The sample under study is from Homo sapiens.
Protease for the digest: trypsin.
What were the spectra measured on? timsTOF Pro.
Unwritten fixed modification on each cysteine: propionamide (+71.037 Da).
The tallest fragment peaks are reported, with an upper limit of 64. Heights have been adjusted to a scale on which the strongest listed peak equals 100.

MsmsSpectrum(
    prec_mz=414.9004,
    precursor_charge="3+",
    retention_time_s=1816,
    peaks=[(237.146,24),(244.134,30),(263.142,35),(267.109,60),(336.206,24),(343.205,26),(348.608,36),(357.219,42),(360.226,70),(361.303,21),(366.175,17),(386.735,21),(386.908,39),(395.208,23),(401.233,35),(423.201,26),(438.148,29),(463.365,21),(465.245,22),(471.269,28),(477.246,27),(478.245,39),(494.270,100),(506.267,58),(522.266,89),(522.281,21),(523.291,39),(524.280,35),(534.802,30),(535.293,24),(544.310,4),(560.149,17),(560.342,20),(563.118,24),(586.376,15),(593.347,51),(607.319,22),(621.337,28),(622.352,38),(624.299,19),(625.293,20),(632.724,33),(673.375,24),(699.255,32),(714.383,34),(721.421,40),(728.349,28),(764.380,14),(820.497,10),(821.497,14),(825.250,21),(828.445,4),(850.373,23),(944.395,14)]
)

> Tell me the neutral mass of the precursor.
1241.679 Da [(m/z − 1.00728) × 3].

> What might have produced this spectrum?
GVEHVVVYVNK - 0.99

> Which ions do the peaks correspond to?
y2-NH3 244.134 | internal-HVV 336.206 | y3-NH3 343.205 | y3 360.226 | a4 395.208 | b4 423.201 | internal-VEHV 465.245 | y4-NH3 506.267 | b5 522.266 | y4 523.291 | y9-H2O(2+) 534.802 | y9-NH3(2+) 535.293 | y10(2+) 593.347 | b6 621.337 | y5 622.352 | y6 721.421 | y7 820.497